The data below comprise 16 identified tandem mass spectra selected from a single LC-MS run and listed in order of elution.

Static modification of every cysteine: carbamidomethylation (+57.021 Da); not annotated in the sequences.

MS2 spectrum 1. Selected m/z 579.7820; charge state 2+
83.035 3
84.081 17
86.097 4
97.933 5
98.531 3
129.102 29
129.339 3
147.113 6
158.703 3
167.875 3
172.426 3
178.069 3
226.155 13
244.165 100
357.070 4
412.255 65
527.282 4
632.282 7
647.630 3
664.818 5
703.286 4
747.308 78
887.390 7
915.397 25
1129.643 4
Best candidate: TRVCDDPAPK (prob. 0.90)
Mods: only the fixed ones
Formula: C47H79N15O17S
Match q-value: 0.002
Measured neutral mass: 1157.549 Da
What each peak is: 244.165: y2; 747.308: b6; 412.255: y4; 129.102: y1-18; 915.397: b8; 84.081: Imm-K-17; 226.155: y2-18; 632.282: b5; 147.113: y1; 527.282: y5

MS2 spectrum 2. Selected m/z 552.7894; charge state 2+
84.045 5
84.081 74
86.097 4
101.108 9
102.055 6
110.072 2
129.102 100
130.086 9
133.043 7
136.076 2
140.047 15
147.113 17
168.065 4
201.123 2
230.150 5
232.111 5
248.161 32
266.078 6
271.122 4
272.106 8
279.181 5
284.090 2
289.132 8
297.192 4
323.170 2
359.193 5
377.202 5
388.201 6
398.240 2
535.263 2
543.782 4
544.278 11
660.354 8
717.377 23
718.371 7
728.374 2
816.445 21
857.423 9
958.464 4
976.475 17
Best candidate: KCVGPSVETK (prob. 0.99)
Mods: only the fixed ones
Formula: C46H81N13O16S
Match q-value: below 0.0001
From protein: Uncharacterized protein (NEMVEDRAFT_v1g121670, A7SKJ0)
Residues: 40-49
Measured neutral mass: 1103.564 Da
What each peak is: 129.102: y1-18; 84.081: Imm-K-17; 248.161: y2; 717.377: y7; 816.445: y8; 976.475: y9; 147.113: y1; 544.278: prec-17(2+); 101.108: a1; 130.086: y1-17; 857.423: b8; 660.354: y6; 272.106: b2-17; 289.132: b2; 133.043: Imm-C(cam); 102.055: Imm-E; 388.201: b3; 84.045: Imm-E-18; 359.193: y7(2+); 230.150: y2-18; 377.202: y3; 271.122: b2-18; 543.782: prec-18(2+); 958.464: b9; 728.374: b7

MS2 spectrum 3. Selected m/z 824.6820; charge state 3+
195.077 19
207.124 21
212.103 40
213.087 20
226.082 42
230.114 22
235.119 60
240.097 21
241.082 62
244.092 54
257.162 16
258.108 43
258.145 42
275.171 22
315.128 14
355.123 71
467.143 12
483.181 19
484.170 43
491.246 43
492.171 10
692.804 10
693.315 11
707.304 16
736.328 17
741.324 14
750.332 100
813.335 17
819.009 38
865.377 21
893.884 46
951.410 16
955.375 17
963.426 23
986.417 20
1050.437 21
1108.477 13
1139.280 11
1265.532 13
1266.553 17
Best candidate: QENEANGTEPHTNGQENMSEQK (prob. 0.90)
Mods: none
Formula: C96H150N32O43S
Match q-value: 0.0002
From protein: Nuclear autoantigenic sperm protein (NEMVEDRAFT_v1g245662, A7SJG6)
Residues: 416-437
Measured neutral mass: 2471.024 Da
What each peak is: 750.332: y13(2+); 355.123: b3-17; 241.082: b2-17; 235.119: internal PH; 244.092: internal EN; 893.884: y16(2+); 491.246: y4; 484.170: b4-17; 258.108: b2; 226.082: internal EN-18; 258.145: y2-17; 819.009: prec-17(3+); 275.171: y2; 230.114: a2; 207.124: internal PH-28; 240.097: b2-18; 1050.437: y9; 865.377: y7; 986.417: y18(2+); 483.181: b4-18; 736.328: y6; 955.375: b9-18; 257.162: y2-18; 315.128: internal NEA; 741.324: y13-18(2+); 1265.532: y11; 692.804: y12-18(2+)

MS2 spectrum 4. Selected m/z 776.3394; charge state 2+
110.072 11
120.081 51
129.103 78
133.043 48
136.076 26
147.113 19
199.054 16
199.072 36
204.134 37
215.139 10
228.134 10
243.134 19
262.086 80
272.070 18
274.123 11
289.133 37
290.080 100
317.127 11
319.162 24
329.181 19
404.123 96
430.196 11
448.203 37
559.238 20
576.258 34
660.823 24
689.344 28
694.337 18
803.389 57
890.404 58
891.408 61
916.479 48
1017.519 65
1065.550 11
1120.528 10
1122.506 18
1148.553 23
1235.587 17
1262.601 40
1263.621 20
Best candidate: CENMTLNLQEDGK (prob. 0.99)
Mods: only the fixed ones
Formula: C61H102N18O25S2
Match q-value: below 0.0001
From protein: C-CAP/cofactor C-like domain-containing protein (NEMVEDRAFT_v1g242688, A7S3Z2)
Residues: 87-99
Measured neutral mass: 1550.664 Da
What each peak is: 290.080: b2; 404.123: b3; 262.086: a2; 129.103: y1-18; 1017.519: y9; 803.389: y7; 916.479: y8; 133.043: a1; 1262.601: y11; 448.203: y4; 204.134: y2; 576.258: y5; 689.344: y6; 319.162: y3; 1148.553: y10; 559.238: y5-17; 147.113: y1; 329.181: internal TLN; 272.070: b2-18; 430.196: y4-18; 228.134: internal LN; 215.139: internal TL

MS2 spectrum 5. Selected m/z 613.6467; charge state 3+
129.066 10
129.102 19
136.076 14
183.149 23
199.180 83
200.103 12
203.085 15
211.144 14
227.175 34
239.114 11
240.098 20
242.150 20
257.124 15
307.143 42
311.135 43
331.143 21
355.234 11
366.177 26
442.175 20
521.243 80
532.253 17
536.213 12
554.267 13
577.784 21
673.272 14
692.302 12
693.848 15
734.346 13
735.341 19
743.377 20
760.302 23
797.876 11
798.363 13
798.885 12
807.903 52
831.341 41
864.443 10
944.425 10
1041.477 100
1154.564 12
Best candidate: ILQQAMLPIASHNDCK (prob. 0.99)
Mods: only the fixed ones
Formula: C78H131N23O24S2
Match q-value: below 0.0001
From protein: Peptidase S1 domain-containing protein (NEMVEDRAFT_v1g124772, A7SNF5)
Residues: 157-172
Measured neutral mass: 1837.918 Da
What each peak is: 1041.477: y9; 199.180: a2; 521.243: y9(2+); 307.143: y2; 831.341: y7; 227.175: b2; 760.302: y6; 183.149: internal LP-28; 331.143: internal QAM; 577.784: y10(2+); 242.150: internal LQ; 129.102: y1-18; 203.085: internal AM; 257.124: internal QQ; 211.144: internal LP; 673.272: y5; 734.346: y13-17(2+); 798.363: y14-17(2+); 536.213: y4; 1154.564: y10; 200.103: internal QA; 355.234: b3; 797.876: y14-18(2+); 944.425: y8

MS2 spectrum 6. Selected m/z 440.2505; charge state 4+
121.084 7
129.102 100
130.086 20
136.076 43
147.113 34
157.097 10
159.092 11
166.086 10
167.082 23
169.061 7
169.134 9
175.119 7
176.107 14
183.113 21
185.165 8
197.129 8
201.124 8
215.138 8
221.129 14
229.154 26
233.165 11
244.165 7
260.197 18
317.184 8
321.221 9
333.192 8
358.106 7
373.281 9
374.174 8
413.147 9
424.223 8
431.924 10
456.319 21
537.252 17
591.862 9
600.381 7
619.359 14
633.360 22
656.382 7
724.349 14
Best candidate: EGFLEGLKGADGKPVLK (prob. 0.90)
Mods: none
Formula: C80H132N20O24
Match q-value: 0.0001
From protein: N-acetyl-D-glucosamine kinase (NEMVEDRAFT_v1g204972, A7S0N7)
Residues: 287-303
Measured neutral mass: 1756.973 Da
What each peak is: 129.102: y1-18; 147.113: y1; 456.319: y4; 130.086: y1-17; 260.197: y2; 321.221: y6(2+); 591.862: y12(2+); 169.061: b2-18; 656.382: y13(2+)

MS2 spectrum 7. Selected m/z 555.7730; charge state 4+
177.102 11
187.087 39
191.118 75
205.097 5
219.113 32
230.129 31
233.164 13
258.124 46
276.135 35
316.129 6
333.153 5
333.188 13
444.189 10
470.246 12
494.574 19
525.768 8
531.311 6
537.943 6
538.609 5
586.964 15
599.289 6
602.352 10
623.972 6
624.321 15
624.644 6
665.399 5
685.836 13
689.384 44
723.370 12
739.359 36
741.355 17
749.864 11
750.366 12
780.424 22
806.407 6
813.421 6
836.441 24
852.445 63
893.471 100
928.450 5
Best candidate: EGFQFIQNAEKDTLEHGTR (prob. 0.99)
Mods: none
Formula: C96H146N28O33
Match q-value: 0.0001
Measured neutral mass: 2219.063 Da
What each peak is: 741.355: y13-17(2+); 586.964: y15(3+); 685.836: y12(2+); 333.188: y3; 470.246: y4; 750.366: y13(2+) 13C; 749.864: y13(2+); 444.189: b4-18; 599.289: y5; 316.129: b3-18; 813.421: y7; 537.943: y14(3+); 806.407: y14(2+); 928.450: y8

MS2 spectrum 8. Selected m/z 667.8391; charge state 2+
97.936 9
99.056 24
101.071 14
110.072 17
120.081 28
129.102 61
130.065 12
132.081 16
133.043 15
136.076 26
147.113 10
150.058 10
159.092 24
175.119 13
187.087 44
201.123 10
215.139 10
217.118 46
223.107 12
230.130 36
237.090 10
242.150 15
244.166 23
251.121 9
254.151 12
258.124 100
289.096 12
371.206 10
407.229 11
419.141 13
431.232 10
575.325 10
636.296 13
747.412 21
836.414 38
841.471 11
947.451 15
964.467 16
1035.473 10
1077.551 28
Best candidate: AWLQSINDYPK (prob. 0.99)
Mods: none
Formula: C62H91N15O18
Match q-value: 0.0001
From protein: MACPF domain-containing protein (NEMVEDRAFT_v1g204809, A7S0A0)
Residues: 460-470
Measured neutral mass: 1333.664 Da
What each peak is: 258.124: b2; 129.102: y1-18; 836.414: y7; 230.130: a2; 1077.551: y9; 136.076: Imm-Y; 159.092: Imm-W; 244.166: y2; 964.467: y8; 242.150: internal LQ; 947.451: y8-17; 101.071: Imm-Q; 636.296: y5; 407.229: y3; 147.113: y1; 371.206: b3; 201.123: internal SI

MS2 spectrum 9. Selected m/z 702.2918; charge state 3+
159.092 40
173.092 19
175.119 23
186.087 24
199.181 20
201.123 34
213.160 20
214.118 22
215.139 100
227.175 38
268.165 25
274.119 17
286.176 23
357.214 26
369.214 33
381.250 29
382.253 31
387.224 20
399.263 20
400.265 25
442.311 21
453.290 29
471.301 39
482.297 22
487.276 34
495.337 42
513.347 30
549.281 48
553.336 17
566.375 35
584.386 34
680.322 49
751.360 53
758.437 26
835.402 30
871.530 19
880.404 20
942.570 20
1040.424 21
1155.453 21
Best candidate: GGVFDCTNVDCEAMCLTR (prob. 0.90)
Mods: only the fixed ones
Formula: C83H133N25O31S4
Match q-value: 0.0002
Measured neutral mass: 2103.854 Da
What each peak is: 751.360: y6; 680.322: y5; 549.281: y4; 175.119: y1; 214.118: b3; 1040.424: y8; 1155.453: y9; 880.404: y7

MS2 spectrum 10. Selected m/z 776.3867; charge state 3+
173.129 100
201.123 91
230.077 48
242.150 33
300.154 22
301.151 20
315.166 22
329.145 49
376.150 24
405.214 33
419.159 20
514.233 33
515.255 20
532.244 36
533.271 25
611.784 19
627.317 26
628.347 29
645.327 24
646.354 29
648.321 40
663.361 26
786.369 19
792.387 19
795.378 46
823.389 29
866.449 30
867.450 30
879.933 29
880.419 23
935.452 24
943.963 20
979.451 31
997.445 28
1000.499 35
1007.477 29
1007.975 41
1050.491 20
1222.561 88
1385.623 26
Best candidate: SLISNLEGKYPQSDFPCLMK (prob. 0.90)
Mods: only the fixed ones
Formula: C103H163N25O32S2
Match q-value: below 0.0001
From protein: Signal recognition particle subunit SRP72 (NEMVEDRAFT_v1g85930, A7RLD9)
Residues: 322-341
Measured neutral mass: 2326.138 Da
What each peak is: 173.129: a2; 201.123: b2; 1222.561: y10; 1007.975: y17(2+) 13C; 648.321: y5; 879.933: b16-18(2+); 1007.477: y17(2+); 997.445: y8; 1385.623: y11; 300.154: internal LEG; 315.166: internal ISN; 611.784: y10(2+)

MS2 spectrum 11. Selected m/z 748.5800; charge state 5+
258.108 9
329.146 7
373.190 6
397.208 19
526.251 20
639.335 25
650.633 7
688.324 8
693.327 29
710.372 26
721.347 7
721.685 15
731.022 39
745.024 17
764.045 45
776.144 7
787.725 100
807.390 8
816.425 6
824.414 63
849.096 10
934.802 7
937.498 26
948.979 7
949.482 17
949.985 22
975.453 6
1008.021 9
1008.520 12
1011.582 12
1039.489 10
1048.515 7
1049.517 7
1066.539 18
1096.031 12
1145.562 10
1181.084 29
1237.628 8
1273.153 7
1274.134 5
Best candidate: KHEAFESDLAAHQDRVDQIVAIAQELNALEYSK (prob. 0.90)
Mods: none
Formula: C163H256N46O55
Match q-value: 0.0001
Measured neutral mass: 3737.864 Da
What each peak is: 787.725: b21(3+); 824.414: y7; 764.045: b20(3+); 731.022: b19(3+); 1181.084: b21(2+); 693.327: b18(3+); 937.498: y8; 710.372: y6; 639.335: y5; 526.251: y4; 397.208: y3; 1066.539: y9; 1096.031: b19(2+); 849.096: b23(3+); 1145.562: b20(2+); 1039.489: b18(2+); 258.108: internal QE; 807.390: y7-17; 1237.628: b22(2+); 1273.153: b23(2+); 934.802: b25(3+); 1049.517: y9-17; 329.146: internal AQE; 975.453: b17(2+)

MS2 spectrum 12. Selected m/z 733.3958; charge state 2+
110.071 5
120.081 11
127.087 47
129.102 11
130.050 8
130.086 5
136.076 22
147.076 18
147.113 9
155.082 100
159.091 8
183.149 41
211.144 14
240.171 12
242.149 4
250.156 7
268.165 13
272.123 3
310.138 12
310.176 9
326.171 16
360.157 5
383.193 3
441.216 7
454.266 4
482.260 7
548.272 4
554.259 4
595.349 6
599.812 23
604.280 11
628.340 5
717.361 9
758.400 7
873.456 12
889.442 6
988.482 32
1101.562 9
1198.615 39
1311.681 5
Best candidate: GPLPIDGVLYMYK (prob. 0.90)
Mods: none
Formula: C70H108N14O18S
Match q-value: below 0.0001
From protein: CTHRC1 C-terminal domain-containing protein (NEMVEDRAFT_v1g207415, A7S663)
Residues: 156-168
Measured neutral mass: 1464.777 Da
What each peak is: 155.082: b2; 127.087: a2; 183.149: internal PL-28; 1198.615: y10; 988.482: y8; 599.812: y10(2+); 136.076: Imm-Y; 326.171: internal PID; 211.144: internal PL; 268.165: b3; 873.456: y7; 240.171: a3; 129.102: y1-18; 604.280: y4; 310.176: y2; 1101.562: y9; 147.113: y1; 717.361: y5; 482.260: internal PIDGV; 441.216: y3; 250.156: b3-18; 595.349: internal PIDGVL; 130.086: y1-17; 272.123: internal DGV; 383.193: internal PIDG

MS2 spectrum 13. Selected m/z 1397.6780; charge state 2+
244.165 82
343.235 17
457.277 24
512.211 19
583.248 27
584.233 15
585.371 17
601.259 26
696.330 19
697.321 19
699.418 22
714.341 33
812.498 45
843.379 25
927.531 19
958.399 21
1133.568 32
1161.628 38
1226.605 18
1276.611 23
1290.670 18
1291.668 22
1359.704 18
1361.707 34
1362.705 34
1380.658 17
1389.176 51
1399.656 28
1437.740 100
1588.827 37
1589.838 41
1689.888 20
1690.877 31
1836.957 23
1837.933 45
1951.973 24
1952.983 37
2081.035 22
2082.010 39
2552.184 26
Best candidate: GGQTGEALEDFTGGLAESFDLNKNVPK (prob. 0.99)
Mods: none
Formula: C121H188N32O44
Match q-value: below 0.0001
From protein: Uncharacterized protein (NEMVEDRAFT_v1g243450, A7S7W7)
Residues: 169-195
Measured neutral mass: 2793.341 Da
What each peak is: 244.165: y2; 1389.176: prec-17(2+); 812.498: y7; 1589.838: y15 13C; 1161.628: y10; 1588.827: y15; 1952.983: y18 13C; 1362.705: y12 13C; 1361.707: y12; 714.341: b8; 1690.877: y16 13C; 583.248: b7-18; 601.259: b7; 843.379: b9; 1951.973: y18; 457.277: y4; 1836.957: y17; 2081.035: y19; 699.418: y6; 1291.668: y11 13C; 958.399: b10; 1689.888: y16; 927.531: y8; 512.211: b6-18; 697.321: b8-17; 696.330: b8-18; 1290.670: y11; 343.235: y3; 585.371: y5; 584.233: b7-17

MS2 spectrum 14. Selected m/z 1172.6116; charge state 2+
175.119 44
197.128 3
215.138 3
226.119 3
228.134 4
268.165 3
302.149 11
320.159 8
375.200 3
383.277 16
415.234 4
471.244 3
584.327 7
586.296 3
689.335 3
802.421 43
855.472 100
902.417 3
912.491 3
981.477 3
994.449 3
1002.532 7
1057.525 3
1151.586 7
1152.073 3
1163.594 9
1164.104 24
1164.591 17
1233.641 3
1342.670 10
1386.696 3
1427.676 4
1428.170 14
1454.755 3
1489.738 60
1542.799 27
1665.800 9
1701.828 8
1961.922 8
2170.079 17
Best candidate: LLRPYPDFPGAISDLNVWDR (prob. 0.90)
Mods: none
Formula: C109H162N28O30
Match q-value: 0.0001
From protein: MACPF domain-containing protein (NEMVEDRAFT_v1g204809, A7S0A0)
Residues: 1035-1054
Measured neutral mass: 2343.209 Da
What each peak is: 855.472: b7; 1489.738: y13; 175.119: y1; 802.421: y6; 1542.799: b14; 1164.104: prec-17(2+); 2170.079: b19; 383.277: b3; 302.149: internal FPG; 1342.670: y12; 1163.594: prec-18(2+); 1961.922: y17; 1701.828: y15; 1002.532: b8; 228.134: internal LN; 586.296: y10-17(2+); 226.119: internal PGA; 981.477: y17(2+); 689.335: y5

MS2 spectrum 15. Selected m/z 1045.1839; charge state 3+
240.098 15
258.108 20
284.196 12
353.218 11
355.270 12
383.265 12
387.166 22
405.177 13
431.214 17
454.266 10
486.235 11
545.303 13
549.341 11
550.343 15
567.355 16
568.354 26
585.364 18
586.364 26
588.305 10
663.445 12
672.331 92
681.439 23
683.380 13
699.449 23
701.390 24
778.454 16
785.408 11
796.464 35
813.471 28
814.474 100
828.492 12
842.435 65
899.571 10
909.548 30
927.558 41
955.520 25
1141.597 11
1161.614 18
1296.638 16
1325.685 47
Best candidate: EQFVQWVEHLPDAQTPSWLGLPNNAEK (prob. 0.90)
Mods: none
Formula: C143H209N37O43
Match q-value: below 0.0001
Measured neutral mass: 3132.530 Da
What each peak is: 672.331: y6; 842.435: y8; 1325.685: y12; 955.520: y9; 387.166: b3-18; 258.108: b2; 1296.638: b10; 240.098: b2-18; 405.177: b3; 284.196: internal LGL; 486.235: b4-18; 1141.597: y10; 785.408: y7

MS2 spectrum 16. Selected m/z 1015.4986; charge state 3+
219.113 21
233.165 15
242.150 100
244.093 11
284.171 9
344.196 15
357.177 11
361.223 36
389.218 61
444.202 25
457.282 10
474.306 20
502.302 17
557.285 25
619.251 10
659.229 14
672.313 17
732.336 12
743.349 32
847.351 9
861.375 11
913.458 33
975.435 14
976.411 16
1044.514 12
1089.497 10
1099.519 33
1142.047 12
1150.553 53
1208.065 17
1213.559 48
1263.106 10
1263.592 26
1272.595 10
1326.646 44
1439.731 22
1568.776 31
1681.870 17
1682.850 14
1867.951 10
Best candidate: GIAFIQDPDGYWIEILNGEGIADICHK (prob. 0.99)
Mods: only the fixed ones
Formula: C138H206N34O42S
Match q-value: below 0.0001
From protein: lactoylglutathione lyase (NEMVEDRAFT_v1g236995, A7S7N5)
Residues: 152-178
Measured neutral mass: 3043.474 Da
What each peak is: 242.150: b3; 389.218: b4; 1150.553: y20(2+); 1213.559: y11; 1326.646: y12; 361.223: a4; 1099.519: y10; 913.458: y8; 743.349: y6; 1568.776: y14; 1263.592: y22-17(2+); 444.202: y3; 557.285: y4; 1439.731: y13; 219.113: internal AF; 474.306: a5; 1208.065: y21(2+); 502.302: b5; 672.313: y5; 1681.870: y15; 1044.514: y18(2+); 1142.047: y20-17(2+); 732.336: internal PDGYWI; 244.093: internal QD; 357.177: internal IQD; 619.251: internal PDGYW; 1867.951: y16; 284.171: y2

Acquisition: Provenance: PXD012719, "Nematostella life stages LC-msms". Taxonomy: Nematostella vectensis. The digesting enzyme was trypsin. Mass spectrometer Q Exactive, fragmentation HCD.